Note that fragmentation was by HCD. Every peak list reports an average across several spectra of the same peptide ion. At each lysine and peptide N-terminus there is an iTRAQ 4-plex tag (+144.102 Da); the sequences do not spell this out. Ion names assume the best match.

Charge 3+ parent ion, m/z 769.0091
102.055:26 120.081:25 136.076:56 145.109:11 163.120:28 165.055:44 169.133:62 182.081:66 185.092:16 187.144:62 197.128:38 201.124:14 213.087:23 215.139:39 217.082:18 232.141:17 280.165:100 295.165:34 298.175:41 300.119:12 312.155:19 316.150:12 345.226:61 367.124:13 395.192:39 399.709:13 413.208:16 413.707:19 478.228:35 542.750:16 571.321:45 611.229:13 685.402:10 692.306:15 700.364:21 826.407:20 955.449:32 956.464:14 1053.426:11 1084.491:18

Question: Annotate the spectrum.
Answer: {"y1 +Y": 182.081, "y2 +L": 295.165, "b1 +S": 232.141, "b2 +L": 345.226, "b4 +PE": 571.321, "b5 +E": 700.364, "b8 +S(ph)GE": 1053.426, "b7-H3PO4": 826.407, "b8-H3PO4": 955.449, "b9-H3PO4": 1084.491, "int(PVT-H2O)": 280.165, "int(PVT)": 298.175, "int(VDP)": 312.155, "int(DTV)": 316.150, "int(TVDP)": 413.208, "E immonium": 102.055, "Y immonium": 136.076, "whole tag": 145.109, "b8-H3PO4 iso1": 956.464}

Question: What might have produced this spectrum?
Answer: SLPEES(ph)GEETDTVDPVTLY
Match probability: 0.99

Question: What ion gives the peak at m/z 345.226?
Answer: The signal at m/z 345.226 corresponds to b2, namely the first 2 residues (SL), charge 1+.

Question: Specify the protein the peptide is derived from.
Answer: Inter-alpha-trypsin inhibitor heavy chain H2 (Itih2, Q61703), residues 55 to 73.

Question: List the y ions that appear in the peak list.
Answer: y1 and y2.

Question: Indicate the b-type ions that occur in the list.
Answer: b1, b2, b4, b5 and b8.